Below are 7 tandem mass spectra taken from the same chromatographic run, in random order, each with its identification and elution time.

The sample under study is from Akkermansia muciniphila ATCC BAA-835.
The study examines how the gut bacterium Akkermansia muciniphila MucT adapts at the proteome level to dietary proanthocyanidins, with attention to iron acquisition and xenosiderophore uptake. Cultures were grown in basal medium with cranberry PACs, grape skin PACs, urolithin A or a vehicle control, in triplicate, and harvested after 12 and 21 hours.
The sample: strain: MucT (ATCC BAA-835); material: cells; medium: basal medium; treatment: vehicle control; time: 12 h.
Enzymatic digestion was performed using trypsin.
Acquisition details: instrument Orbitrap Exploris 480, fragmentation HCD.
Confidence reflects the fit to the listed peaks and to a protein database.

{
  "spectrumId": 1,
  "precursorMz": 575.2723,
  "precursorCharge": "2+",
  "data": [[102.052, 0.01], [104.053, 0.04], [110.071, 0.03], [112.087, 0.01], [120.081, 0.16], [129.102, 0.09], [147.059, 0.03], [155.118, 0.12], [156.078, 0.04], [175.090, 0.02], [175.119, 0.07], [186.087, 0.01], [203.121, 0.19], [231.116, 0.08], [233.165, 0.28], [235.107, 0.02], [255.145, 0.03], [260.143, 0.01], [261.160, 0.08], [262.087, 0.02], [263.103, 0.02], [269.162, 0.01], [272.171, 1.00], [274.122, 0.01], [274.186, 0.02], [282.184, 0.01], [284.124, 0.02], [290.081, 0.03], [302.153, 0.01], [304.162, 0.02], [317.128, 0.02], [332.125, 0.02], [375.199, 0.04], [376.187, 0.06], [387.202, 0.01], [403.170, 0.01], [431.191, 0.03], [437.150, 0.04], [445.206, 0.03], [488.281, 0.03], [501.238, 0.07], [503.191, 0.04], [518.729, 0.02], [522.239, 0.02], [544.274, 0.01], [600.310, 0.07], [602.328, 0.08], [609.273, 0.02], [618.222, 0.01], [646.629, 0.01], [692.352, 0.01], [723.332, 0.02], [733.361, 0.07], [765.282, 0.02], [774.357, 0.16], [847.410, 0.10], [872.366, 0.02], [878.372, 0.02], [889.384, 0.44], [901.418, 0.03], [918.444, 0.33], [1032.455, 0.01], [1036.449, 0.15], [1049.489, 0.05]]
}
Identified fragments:
y1+ +R: 175.12
y2+ +P: 272.17
y3+ +D: 387.20
y4+ +N: 501.24
y5+ +V: 600.31
y6+ +C[Propionamide]: 774.36
y7+ +D: 889.38
y8+ +F: 1036.45
y8++: 518.73
b2+ +IF: 261.16
b3+ +D: 376.19
b7+: 878.37
y2-NH3+: 255.15
a2+: 233.17
int(FD-CO): 235.11
int(DC[Propionamide]-CO): 262.09
int(FD): 263.10
int(C[Propionamide]V): 274.12
int(DC[Propionamide]): 290.08
int(FDC[Propionamide]): 437.15
int(DC[Propionamide]VN): 503.19
imm(R-NH3): 112.09
imm(F): 120.08
Likeliest peptide: IFDC[Propionamide]VNDPR (confidence 90%)
Elution time: 20.1 minutes

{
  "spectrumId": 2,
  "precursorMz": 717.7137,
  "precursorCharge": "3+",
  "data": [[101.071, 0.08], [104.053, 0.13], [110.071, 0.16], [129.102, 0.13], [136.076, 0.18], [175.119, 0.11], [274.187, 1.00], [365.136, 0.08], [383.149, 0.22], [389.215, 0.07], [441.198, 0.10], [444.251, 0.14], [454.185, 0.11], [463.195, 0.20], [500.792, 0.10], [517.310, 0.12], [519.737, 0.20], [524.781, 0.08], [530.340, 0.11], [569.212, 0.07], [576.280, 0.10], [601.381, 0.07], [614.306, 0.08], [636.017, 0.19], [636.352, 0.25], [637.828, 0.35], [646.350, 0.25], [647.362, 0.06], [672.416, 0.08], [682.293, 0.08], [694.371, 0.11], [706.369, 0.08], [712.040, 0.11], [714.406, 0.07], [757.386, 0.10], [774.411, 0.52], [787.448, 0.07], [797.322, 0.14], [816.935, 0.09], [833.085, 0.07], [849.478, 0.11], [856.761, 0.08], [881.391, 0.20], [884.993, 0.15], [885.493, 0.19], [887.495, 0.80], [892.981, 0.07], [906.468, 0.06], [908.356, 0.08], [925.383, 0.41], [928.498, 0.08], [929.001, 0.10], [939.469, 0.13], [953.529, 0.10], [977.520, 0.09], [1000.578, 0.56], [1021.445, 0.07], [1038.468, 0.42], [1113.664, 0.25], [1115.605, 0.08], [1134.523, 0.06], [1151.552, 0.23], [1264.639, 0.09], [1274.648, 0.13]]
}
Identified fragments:
y1+ +R: 175.12
y2+ +V: 274.19
y3+ +D: 389.22
y4+ +K: 517.31
y5+ +E: 646.35
y6+ +Q: 774.41
y7+ +L: 887.50
y7++: 444.25
y8+ +I: 1000.58
y8++: 500.79
y9+ +L: 1113.66
y14++: 849.48
y15++ +A: 884.99
y16++ +H: 953.53
y16+++: 636.02
b3+ +MNH: 383.15
b4+ +A: 454.19
b5+ +D: 569.21
b6+ +L: 682.29
b7+ +D: 797.32
b8+ +Q: 925.38
b8++: 463.20
b9+ +L: 1038.47
b9++: 519.74
b10+ +L: 1151.55
b10++: 576.28
b11+ +I: 1264.64
b16++: 939.47
y6-NH3+: 757.39
b3-H2O+: 365.14
b8-NH3+: 908.36
b9-NH3+: 1021.45
b10-NH3+: 1134.52
p-NH3+++: 712.04
imm(Q): 101.07
imm(M): 104.05
imm(H): 110.07
y16+++ 13C: 636.35
y15++ 13C: 885.49
Likeliest peptide: MNHADLDQLLILQEKDVR (confidence 99%)
Elution time: 31.5 minutes

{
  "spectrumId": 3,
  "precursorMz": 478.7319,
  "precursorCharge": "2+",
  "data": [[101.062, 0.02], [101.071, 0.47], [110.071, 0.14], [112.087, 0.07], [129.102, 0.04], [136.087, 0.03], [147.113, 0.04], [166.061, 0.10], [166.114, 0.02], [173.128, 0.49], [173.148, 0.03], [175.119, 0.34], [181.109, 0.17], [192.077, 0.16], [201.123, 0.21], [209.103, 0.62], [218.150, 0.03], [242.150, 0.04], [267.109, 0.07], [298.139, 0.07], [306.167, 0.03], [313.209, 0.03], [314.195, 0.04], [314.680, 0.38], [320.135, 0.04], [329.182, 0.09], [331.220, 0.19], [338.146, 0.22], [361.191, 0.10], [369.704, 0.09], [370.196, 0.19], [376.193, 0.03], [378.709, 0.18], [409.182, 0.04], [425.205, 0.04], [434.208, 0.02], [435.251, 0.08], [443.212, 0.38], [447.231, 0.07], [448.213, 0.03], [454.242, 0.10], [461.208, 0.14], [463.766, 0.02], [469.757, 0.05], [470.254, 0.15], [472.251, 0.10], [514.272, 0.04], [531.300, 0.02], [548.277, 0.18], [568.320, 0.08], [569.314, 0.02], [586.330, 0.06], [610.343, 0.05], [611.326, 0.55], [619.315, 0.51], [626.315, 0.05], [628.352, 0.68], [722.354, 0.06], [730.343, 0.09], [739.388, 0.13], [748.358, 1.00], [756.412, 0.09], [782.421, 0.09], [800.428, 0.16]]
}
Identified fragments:
y1+ +R: 175.12
y3+ +SN: 376.19
y4+ +A: 447.23
y5+ +T: 548.28
y6+ +A: 619.32
y7+ +E: 748.36
y8++ +H: 443.21
b2+ +AH: 209.10
b3+ +E: 338.15
b4+ +A: 409.18
y7-H2O+: 730.34
y8-H2O++: 434.21
b3-H2O+: 320.14
a2+: 181.11
imm(H): 110.07
imm(R-NH3): 112.09
Likeliest peptide: AHEATASNR (confidence 99%)
Elution time: 7.5 minutes

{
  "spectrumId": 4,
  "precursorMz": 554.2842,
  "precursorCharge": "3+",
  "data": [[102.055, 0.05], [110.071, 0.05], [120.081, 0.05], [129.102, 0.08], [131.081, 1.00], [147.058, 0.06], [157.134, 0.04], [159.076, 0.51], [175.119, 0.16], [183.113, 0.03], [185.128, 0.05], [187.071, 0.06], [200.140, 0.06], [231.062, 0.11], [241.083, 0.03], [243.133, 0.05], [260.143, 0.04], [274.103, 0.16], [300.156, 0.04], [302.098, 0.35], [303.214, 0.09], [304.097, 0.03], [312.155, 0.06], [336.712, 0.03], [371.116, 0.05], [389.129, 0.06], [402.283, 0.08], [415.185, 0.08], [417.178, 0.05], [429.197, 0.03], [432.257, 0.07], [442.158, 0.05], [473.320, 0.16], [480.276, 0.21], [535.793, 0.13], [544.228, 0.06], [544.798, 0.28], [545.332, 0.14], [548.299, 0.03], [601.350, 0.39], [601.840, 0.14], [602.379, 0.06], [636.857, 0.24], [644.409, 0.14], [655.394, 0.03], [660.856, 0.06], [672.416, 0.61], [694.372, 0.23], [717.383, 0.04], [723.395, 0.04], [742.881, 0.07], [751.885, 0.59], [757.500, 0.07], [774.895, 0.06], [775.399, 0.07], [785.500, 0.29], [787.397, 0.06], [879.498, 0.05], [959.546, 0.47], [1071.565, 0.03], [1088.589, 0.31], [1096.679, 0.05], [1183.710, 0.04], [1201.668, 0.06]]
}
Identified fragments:
y1+ +R: 175.12
y2+ +K: 303.21
y3+ +V: 402.28
y4+ +A: 473.32
y6+ +AQ: 672.42
y6++: 336.71
y7+ +I: 785.50
y8+ +C[Propionamide]: 959.55
y8++: 480.28
y9+ +E: 1088.59
y9++: 544.80
y10+ +L: 1201.67
y11++ +A: 636.86
y12++ +D: 694.37
y13++ +D: 751.89
y14++ +A: 787.40
b2+ +SA: 159.08
b3+ +D: 274.10
b4+ +D: 389.13
y6-NH3+: 655.39
y9-NH3+: 1071.57
y9-H2O++: 535.79
y13-H2O++: 742.88
b4-H2O+: 371.12
b5-H2O+: 442.16
a2+: 131.08
int(AL-CO): 157.13
int(AL): 185.13
int(AD): 187.07
int(DD): 231.06
int(LE): 243.13
int(DAL): 300.16
int(ADD): 302.10
int(EC[Propionamide]): 304.10
int(DDAL): 415.19
int(LEC[Propionamide]): 417.18
int(DALE): 429.20
imm(E): 102.06
Likeliest peptide: SADDALEC[Propionamide]IAQAVKR (confidence 90%)
Elution time: 33.6 minutes

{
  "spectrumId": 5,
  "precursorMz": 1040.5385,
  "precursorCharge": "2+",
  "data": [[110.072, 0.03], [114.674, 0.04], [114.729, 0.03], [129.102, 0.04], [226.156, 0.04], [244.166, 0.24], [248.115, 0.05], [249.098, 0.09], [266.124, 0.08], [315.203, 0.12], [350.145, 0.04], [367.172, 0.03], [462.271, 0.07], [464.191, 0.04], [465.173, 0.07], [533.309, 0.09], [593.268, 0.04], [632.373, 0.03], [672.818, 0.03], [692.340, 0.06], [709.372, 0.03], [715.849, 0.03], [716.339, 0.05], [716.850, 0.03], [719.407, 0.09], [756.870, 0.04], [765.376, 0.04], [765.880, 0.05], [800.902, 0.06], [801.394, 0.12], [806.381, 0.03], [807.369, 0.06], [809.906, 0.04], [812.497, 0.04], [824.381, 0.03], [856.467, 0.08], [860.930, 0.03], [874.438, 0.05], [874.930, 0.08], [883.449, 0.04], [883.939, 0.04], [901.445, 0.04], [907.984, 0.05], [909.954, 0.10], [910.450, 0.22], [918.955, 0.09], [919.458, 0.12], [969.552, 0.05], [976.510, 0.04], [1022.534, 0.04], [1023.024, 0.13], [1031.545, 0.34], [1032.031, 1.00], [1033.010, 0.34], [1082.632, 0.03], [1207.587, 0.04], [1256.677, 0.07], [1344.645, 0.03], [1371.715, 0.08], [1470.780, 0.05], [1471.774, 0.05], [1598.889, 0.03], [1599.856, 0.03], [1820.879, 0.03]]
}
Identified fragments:
y2+ +PK: 244.17
y3+ +A: 315.20
y4+ +F: 462.27
y5+ +A: 533.31
y6+ +V: 632.37
y7+ +S: 719.41
y8+ +H: 856.47
y9+ +L: 969.55
y10+ +L: 1082.63
y11+ +C[Propionamide]: 1256.68
y12+ +D: 1371.72
y13+ +V: 1470.78
y14+ +K: 1598.89
y16++ +TD: 907.98
y17++ +H: 976.51
b2+ +QH: 266.12
b3+ +T: 367.17
b6+ +DKV: 709.37
b7+ +D: 824.38
b14++: 809.91
b15++ +F: 883.45
b16++ +A: 918.96
y1-H2O+: 129.10
y2-H2O+: 226.16
b2-H2O+: 248.12
b2-NH3+: 249.10
b3-NH3+: 350.15
b4-H2O+: 464.19
b4-NH3+: 465.17
b5-NH3+: 593.27
b6-NH3+: 692.34
b7-H2O+: 806.38
b7-NH3+: 807.37
b10-NH3+: 1207.59
b11-NH3+: 1344.65
b11-NH3++: 672.82
b12-H2O++: 715.85
b12-NH3++: 716.34
b13-H2O++: 765.38
b13-NH3++: 765.88
b14-H2O++: 800.90
b14-NH3++: 801.39
b15-H2O++: 874.44
b15-NH3++: 874.93
b16-H2O++: 909.95
b16-NH3++: 910.45
p-H2O++: 1031.55
p-NH3++: 1032.03
imm(H): 110.07
b16++ 13C: 919.46
y13+ 13C: 1471.77
Likeliest peptide: QHTDKVDC[Propionamide]LLHSVAFAPK (confidence 90%)
Elution time: 27.6 minutes

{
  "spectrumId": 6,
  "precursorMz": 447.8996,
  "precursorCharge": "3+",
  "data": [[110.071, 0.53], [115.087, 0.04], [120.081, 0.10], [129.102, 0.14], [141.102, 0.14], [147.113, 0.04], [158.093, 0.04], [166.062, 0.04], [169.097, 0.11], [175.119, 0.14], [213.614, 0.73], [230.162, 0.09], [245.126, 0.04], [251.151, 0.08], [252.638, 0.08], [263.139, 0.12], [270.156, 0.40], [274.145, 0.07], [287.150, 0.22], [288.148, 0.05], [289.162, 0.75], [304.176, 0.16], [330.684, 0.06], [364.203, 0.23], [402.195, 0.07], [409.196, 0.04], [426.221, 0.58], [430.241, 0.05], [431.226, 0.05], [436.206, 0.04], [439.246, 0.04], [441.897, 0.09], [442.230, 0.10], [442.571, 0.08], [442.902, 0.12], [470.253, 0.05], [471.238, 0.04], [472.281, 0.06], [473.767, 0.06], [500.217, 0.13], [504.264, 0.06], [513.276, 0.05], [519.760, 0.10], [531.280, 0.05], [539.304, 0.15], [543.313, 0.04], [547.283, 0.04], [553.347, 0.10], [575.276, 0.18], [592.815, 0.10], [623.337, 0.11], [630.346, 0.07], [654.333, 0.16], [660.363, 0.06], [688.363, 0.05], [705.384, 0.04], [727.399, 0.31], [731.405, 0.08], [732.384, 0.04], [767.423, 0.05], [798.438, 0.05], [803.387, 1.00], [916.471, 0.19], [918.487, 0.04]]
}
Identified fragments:
y1+ +R: 175.12
y3+ +GG: 289.16
y4+ +H: 426.22
y4++: 213.61
y5+ +L: 539.30
y5++: 270.16
y6+ +D: 654.33
y7+ +I: 767.42
y8++ +C[Propionamide]: 471.24
y9++ +P: 519.76
b2+ +FR: 304.18
b4+ +PC[Propionamide]: 575.28
b5+ +I: 688.36
b6+ +D: 803.39
b6++: 402.20
b7+ +L: 916.47
y1-NH3+: 158.09
y4-NH3+: 409.20
b2-NH3+: 287.15
a4+: 547.28
a5+: 660.36
p-H2O+++: 441.90
int(LH): 251.15
int(PC[Propionamide]ID): 500.22
imm(H): 110.07
imm(F): 120.08
p-H2O+++ 13C: 442.23
Likeliest peptide: FRPC[Propionamide]IDLHGGR (confidence 90%)
Elution time: 18.7 minutes

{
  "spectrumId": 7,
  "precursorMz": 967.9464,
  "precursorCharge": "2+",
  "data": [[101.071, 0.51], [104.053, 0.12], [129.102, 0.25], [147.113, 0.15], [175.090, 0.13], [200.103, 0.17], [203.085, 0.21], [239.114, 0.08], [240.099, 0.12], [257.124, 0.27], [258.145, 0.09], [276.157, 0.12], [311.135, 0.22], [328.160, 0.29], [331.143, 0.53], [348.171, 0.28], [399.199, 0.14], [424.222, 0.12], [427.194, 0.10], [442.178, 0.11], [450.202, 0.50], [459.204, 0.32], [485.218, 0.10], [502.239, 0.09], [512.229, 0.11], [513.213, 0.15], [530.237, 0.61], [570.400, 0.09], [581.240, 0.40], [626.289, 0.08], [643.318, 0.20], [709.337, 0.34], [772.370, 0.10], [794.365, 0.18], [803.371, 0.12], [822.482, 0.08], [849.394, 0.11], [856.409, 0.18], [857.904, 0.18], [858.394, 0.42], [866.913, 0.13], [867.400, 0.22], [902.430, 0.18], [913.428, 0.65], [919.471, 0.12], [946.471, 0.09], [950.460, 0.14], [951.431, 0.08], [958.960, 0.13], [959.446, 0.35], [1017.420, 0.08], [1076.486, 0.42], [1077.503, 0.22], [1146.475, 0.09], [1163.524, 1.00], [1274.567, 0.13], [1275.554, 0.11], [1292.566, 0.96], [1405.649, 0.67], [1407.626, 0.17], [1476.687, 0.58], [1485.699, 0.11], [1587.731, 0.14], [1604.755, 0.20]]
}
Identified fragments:
y1+ +K: 147.11
y2+ +E: 276.16
y3+ +C[Propionamide]: 450.20
y4+ +M: 581.24
y5+ +K: 709.34
y6+ +F: 856.41
y7+ +G: 913.43
y8+ +Y: 1076.49
y9+ +S: 1163.52
y10+ +E: 1292.57
y11+ +L: 1405.65
y12+ +A: 1476.69
y13+ +Q: 1604.76
y14++ +Q: 866.91
y15++ +A: 902.43
b2+ +MA: 203.09
b3+ +Q: 331.14
b4+ +Q: 459.20
b5+ +A: 530.24
b6+ +L: 643.32
b7+ +E: 772.37
b13+: 1485.70
y1-H2O+: 129.10
y2-H2O+: 258.15
y10-H2O+: 1274.57
y10-NH3+: 1275.55
y13-NH3+: 1587.73
y13-NH3++: 794.37
y14-H2O++: 857.90
y14-NH3++: 858.39
b4-NH3+: 442.18
b5-H2O+: 512.23
b5-NH3+: 513.21
b6-NH3+: 626.29
a2+: 175.09
p-NH3++: 959.45
int(AQ): 200.10
int(QQ): 257.12
int(AQQ): 328.16
int(AQQA): 399.20
imm(Q): 101.07
imm(M): 104.05
Likeliest peptide: MAQQALESYGFKMC[Propionamide]EK (confidence 90%)
Elution time: 27.7 minutes